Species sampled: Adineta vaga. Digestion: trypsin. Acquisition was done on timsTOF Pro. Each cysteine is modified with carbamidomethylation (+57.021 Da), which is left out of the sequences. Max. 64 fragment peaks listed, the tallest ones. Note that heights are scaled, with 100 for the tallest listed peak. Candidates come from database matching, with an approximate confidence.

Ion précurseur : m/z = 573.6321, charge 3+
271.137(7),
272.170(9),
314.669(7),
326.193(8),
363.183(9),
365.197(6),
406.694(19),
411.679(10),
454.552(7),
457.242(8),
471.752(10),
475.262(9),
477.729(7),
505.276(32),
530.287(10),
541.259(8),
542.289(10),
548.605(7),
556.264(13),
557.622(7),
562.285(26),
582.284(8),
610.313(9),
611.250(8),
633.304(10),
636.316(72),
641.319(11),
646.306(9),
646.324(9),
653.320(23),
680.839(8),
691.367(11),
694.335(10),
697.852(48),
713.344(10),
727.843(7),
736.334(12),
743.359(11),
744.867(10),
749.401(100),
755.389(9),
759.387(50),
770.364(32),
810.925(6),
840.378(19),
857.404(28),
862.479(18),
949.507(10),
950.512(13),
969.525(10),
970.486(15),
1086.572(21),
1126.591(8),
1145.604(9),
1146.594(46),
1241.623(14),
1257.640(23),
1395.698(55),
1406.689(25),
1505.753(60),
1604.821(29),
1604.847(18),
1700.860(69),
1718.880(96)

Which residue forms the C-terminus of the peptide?
Arginine, i.e. R.

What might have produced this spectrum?
NPIHNGHSLLMQTTR (0.99)

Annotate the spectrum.
475.262	y8(2+)
505.276	y4
542.289	b10(2+)
633.304	b6
636.316	y5
697.852	y12(2+)
713.344	b13-H2O(2+)
749.401	y6
770.364	b7
840.378	b8-NH3
857.404	b8
862.479	y7
949.507	y8
970.486	b9
1086.572	y9
1257.640	y11
1604.821	y14
1718.880	p

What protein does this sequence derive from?
Adenylyl-sulfate kinase (EDS130_LOCUS10587, A0A814ANQ2, Adineta ricciae), residues 593 to 607 (not unique: other genes encoding it, 14).

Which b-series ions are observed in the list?
b6, b7, b8, b9 and b10.

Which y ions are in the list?
y4, y5, y6, y7, y8, y9, y11, y12 and y14.